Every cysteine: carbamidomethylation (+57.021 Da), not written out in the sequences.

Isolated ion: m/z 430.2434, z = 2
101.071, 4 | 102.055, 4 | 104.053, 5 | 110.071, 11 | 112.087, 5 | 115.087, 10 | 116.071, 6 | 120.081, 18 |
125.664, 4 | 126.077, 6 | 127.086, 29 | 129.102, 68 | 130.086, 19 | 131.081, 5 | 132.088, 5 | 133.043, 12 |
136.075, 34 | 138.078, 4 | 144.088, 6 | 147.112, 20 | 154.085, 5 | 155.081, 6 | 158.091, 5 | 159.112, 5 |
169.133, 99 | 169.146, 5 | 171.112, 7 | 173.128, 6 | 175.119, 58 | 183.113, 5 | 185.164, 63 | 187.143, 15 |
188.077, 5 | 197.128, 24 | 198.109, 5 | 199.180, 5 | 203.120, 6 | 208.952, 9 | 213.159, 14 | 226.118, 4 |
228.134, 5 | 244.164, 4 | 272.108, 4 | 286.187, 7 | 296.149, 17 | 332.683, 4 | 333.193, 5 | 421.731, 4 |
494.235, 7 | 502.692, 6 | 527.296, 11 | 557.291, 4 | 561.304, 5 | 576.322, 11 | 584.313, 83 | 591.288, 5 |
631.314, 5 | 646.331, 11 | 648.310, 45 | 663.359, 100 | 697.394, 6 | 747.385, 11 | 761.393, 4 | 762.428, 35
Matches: {"PVSCIKR": 0.90}
Modified residues: only the fixed ones; Elemental formula: C36H66N12O10S; Theoretical neutral mass: 858.4746 Da; Error: -2.7 ppm; Explained intensity: 36%; Bond coverage: 4 of 6; Protein: Lactotransferrin (LTF, P02788); Taxon: Homo sapiens; Specificity: one end was not made by the enzyme; Stretches of unproven order: C4-K6
Identified fragments: 663.36 -> y5+, 169.13 -> a2+, 175.12 -> y1+, 762.43 -> y6+, 197.13 -> b2+, 133.04 -> C(cam) immonium, 576.32 -> y4+, 646.33 -> y5-NH3+, 286.19 -> y2-NH3+, 158.09 -> y1-NH3+, 112.09 -> R-NH3 immonium, 421.73 -> p-NH3++

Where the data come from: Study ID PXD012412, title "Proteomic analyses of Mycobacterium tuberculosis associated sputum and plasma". Species listed for the study: Mycobacterium tuberculosis and Homo sapiens. Proteins digested by filter-aided sample preparation (FASP) with trypsin; shotgun LC-MS/MS on an Ultimate 3000 nano-LC coupled to a Q Exactive mass spectrometer, data-dependent acquisition. Conditions of this sample: extract: FASP tryptic digest. The sample was digested using trypsin. These are HCD spectra acquired on Q Exactive.